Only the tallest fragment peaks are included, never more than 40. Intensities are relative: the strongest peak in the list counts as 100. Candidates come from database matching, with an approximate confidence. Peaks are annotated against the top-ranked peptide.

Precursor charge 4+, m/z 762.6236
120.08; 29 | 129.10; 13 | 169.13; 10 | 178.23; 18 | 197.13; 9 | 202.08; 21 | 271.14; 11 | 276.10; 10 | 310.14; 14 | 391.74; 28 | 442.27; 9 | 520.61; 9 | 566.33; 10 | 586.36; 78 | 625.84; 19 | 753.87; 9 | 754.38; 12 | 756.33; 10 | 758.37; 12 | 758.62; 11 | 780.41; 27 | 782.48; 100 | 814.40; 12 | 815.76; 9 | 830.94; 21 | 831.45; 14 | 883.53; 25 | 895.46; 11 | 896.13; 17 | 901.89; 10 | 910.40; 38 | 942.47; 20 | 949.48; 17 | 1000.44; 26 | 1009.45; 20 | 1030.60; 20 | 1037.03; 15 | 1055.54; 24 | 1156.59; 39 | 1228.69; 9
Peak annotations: 586.36 [y5]; 782.48 [y7]; 391.74 [y7^2+]; 883.53 [y8]; 442.27 [y8^2+]; 1030.60 [y9]; 566.33 [y10^2+]; 1228.69 [y11]; 780.41 [y14^2+]; 830.94 [y15^2+]; 895.46 [y16^2+]; 1037.03 [y19^2+]; 896.13 [y24^3+]; 949.48 [y25^3+]; 202.08 [b2]; 910.40 [b16^2+]; 1009.45 [b18^2+]; 129.10 [y1-H2O]; 1156.59 [y21-H2O^2+]; 901.89 [b16-NH3^2+]; 1000.44 [b18-H2O^2+]; 758.37 [prec-NH3^4+]; 169.13 [int(PV-CO)]; 197.13 [int(PV)]; 120.08 [imm(F)]; 758.62 [prec-NH3^4+ isotope]
Putative peptide: SNC[Carbamidomethyl]DQLEKPSVETPPDPTFTPVPIQTK and a sodium ion in place of a proton (+21.982 Da), position not fixed by the fragments
Conf.: 40%
Alternative assignments: n/a

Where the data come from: Digestion enzyme: trypsin. Setup: Orbitrap Fusion Lumos, HCD.